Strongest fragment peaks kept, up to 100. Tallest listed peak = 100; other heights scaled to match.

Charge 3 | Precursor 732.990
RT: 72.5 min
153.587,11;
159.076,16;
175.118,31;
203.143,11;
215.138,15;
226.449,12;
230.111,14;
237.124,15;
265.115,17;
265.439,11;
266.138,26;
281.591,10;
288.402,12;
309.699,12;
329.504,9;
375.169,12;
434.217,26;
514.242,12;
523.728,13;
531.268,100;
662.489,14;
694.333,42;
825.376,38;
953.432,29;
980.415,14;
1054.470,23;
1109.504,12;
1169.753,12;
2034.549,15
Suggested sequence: SAIEGETYEYTQMYPGMAR (near certain, 99%)
Formula: C95H141N23O33S2
Calculated mass: 2195.9504 Da
Matched intensity: 69%
Backbone bonds with an ion: 9 of 18
Protein's organism: Nitrospira moscoviensis
Observed mass: 2195.948 Da
Order taken from the database: S1-A2, I3-E9, G16-A18
Assigned peaks: 175.118 [y1 +R] | 434.217 [y4 +GMA] | 531.268 [y5 +P] | 266.138 [y5++] | 694.333 [y6 +Y] | 825.376 [y7 +M] | 953.432 [y8 +Q] | 1054.470 [y9 +T] | 159.076 [b2 +SA] | 980.415 [b9] | 514.242 [y5-NH3] | 230.111 [internal TQ] | 237.124 [internal TY-CO] | 265.115 [internal TY]

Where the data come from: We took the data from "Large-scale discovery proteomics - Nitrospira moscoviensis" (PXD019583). The specimen is from Nitrospira moscoviensis. Deep discovery proteomics of the nitrite-oxidizing bacterium Nitrospira moscoviensis grown on nitrite in a membrane bioreactor, to confirm expression of a genome-scale metabolic model. A soluble/whole-cell protein digest was split into 8 high pH reversed-phase fractions, and a membrane protein fraction was digested with five protease schemes; each was injected in duplicate. Recorded for this sample: run type: fraction series; strain: M-1; genome: NZ_CP011801.1; material: cells; medium: NOB mineral salts medium with nitrite; setting: membrane bioreactor, steady state; extract: soluble protein fraction, high pH reversed-phase fractionated; fraction: high pH fraction 3. The digesting enzyme was trypsin. Instrument for these spectra: Q Exactive.